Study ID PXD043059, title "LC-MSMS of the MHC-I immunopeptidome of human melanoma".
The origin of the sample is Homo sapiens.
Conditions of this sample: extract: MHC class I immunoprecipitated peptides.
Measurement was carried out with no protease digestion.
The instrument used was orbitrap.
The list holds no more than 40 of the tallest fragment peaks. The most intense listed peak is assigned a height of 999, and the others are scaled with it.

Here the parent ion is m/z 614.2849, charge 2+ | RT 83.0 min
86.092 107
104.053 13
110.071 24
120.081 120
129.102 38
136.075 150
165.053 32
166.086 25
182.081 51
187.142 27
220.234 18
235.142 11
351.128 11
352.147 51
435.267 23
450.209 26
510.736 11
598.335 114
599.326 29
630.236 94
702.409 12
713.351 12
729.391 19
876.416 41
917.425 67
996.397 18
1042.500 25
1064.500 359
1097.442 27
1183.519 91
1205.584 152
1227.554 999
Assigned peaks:
  166.086 y_1
  435.267 y_3
  598.335 y_4
  876.416 y_6
  1064.500 y_8
  352.147 b_3
  630.236 b_5
  1227.554 prec
  120.081 F immonium
  136.075 Y immonium
Top hit: YSTDYYRLF
Conf.: 0.90
Elemental formula: C59H78N12O17; Precursor error: -4.5 ppm; Share of listed intensity explained: 71%; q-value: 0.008; Measured neutral mass: 1226.555 Da